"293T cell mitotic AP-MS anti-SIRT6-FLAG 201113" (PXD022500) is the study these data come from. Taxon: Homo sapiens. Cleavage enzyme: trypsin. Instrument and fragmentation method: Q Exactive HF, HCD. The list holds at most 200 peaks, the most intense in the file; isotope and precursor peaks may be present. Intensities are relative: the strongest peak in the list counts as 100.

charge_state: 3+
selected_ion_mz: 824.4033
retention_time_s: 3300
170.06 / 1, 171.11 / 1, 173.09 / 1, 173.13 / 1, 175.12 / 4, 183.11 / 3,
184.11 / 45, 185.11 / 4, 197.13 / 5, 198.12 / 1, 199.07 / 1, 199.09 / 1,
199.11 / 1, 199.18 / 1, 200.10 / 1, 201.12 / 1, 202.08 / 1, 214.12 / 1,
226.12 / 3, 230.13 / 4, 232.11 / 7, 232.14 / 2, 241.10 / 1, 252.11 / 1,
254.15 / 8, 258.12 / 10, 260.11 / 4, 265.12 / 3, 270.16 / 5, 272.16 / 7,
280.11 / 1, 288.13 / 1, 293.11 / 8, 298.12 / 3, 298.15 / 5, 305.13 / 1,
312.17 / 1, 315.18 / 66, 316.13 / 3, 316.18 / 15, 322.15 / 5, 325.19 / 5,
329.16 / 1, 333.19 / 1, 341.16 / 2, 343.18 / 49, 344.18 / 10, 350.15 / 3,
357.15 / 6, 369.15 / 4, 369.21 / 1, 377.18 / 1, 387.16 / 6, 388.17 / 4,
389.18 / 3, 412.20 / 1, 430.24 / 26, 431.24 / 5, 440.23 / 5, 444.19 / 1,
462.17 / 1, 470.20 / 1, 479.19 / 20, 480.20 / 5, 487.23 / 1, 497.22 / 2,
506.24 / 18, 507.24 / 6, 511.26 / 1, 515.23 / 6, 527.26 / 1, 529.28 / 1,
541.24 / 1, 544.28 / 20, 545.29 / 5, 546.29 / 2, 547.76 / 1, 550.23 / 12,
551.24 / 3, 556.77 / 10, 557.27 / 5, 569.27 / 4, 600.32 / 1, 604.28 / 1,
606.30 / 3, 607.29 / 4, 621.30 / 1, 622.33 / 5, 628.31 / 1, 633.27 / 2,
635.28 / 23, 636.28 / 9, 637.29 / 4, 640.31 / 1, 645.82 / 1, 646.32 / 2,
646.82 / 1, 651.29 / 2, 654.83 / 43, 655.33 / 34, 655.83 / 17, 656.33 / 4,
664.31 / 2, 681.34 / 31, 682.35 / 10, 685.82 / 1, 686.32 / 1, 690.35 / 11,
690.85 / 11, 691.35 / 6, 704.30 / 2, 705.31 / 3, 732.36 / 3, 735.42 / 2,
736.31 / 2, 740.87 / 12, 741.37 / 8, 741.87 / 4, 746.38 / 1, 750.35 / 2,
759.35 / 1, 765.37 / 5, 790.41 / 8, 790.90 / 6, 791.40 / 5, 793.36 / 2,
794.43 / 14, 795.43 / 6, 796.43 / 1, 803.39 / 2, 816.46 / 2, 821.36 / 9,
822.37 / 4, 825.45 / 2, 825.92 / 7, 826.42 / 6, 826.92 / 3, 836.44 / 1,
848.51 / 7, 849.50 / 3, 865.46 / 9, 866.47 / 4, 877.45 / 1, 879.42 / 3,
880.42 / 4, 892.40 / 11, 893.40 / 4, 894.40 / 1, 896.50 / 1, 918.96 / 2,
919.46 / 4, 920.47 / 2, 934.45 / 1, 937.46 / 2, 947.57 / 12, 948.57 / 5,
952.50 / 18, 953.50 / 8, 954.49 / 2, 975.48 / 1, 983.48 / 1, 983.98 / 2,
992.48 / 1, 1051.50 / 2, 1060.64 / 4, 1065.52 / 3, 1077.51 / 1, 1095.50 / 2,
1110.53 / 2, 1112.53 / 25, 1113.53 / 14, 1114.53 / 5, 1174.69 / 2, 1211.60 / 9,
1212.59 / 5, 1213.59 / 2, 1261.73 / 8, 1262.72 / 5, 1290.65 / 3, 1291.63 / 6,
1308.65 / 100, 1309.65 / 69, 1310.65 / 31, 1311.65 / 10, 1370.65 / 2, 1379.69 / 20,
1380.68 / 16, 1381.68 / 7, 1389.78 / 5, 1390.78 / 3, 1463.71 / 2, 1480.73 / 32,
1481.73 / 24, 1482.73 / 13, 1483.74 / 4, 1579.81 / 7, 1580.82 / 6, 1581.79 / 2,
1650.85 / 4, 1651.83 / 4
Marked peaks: 175.12 [y1], 232.14 [y2], 333.19 [y3], 430.24 [y4], 544.28 [y5], 681.34 [y6], 794.43 [y7], 865.46 [y8], 952.50 [y9], 1112.53 [y10], 556.77 [y10²⁺], 1211.60 [y11], 606.30 [y11²⁺], 1308.65 [y12], 654.83 [y12²⁺], 1379.69 [y13], 690.35 [y13²⁺], 1480.73 [y14], 740.87 [y14²⁺], 1579.81 [y15], 790.41 [y15²⁺], 918.96 [y17²⁺], 983.48 [y18²⁺], 343.18 [b2], 506.24 [b3], 635.28 [b4], 821.36 [b5], 892.40 [b6], 527.26 [y5-NH3], 664.31 [y6-NH3], 1095.50 [y10-NH3], 547.76 [y10-H2O²⁺], 1291.63 [y12-NH3], 645.82 [y12-H2O²⁺], 1463.71 [y14-NH3], 732.36 [y14-NH3²⁺], 315.18 [a2], 607.29 [a4], 793.36 [a5], 171.11 [internal AV], 173.09 [internal TA], 173.13 [internal VT-CO], 183.11 [internal VT-H2O], 197.13 [internal PV], 199.11 [internal PT], 201.12 [internal VT], 230.13 [internal WA-CO], 232.11 [internal VC[Carbamidomethyl]-CO], 252.11 [internal HN], 254.15 [internal AVT-H2O], 258.12 [internal WA], 260.11 [internal VC[Carbamidomethyl]], 265.12 [internal YE-CO], 272.16 [internal AVT], 288.13 [internal EW-CO], 293.11 [internal YE], 298.12 [internal EW-H2O], 316.13 [internal EW], 322.15 [internal WY-CO], 350.15 [internal WY], 369.15 [internal EWA-H2O], 387.16 [internal EWA], 444.19 [internal PVC[Carbamidomethyl]S], 479.19 [internal WYE], 515.23 [internal PVC[Carbamidomethyl]SA], 550.23 [internal YEWA], 628.31 [internal PVC[Carbamidomethyl]SAI], 316.18 [a2+i], 344.18 [b2+i], 388.17 [internal EWA+i], 431.24 [y4+i], 480.20 [internal WYE+i], 507.24 [b3+i], 545.29 [y5+i], 546.29 [y5+2i], 557.27 [y10²⁺+i], 636.28 [b4+i], 637.29 [b4+2i], 646.32 [y12-H2O²⁺+i], 646.82 [y12-H2O²⁺+2i], 655.33 [y12²⁺+i], 655.83 [y12²⁺+2i], 656.33 [y12²⁺+3i], 682.35 [y6+i], 690.85 [y13²⁺+i], 691.35 [y13²⁺+2i], 741.37 [y14²⁺+i], 741.87 [y14²⁺+2i], 795.43 [y7+i], 796.43 [y7+2i], 822.37 [b5+i], 866.47 [y8+i], 893.40 [b6+i], 894.40 [b6+2i], 953.50 [y9+i], 983.98 [y18²⁺+i], 1113.53 [y10+i], 1114.53 [y10+2i], 1212.59 [y11+i], 1309.65 [y12+i], 1310.65 [y12+2i], 1311.65 [y12+3i], 1380.68 [y13+i], 1381.68 [y13+2i], 1481.73 [y14+i], 1482.73 [y14+2i], 1483.74 [y14+3i], 1580.82 [y15+i]
Proposed peptide: [Carbamidomethyl]-VWYEWAVTAPVC[Carbamidomethyl]SAIHNPTGR
Confidence: fair, 75%
Observed mass: 2470.188 Da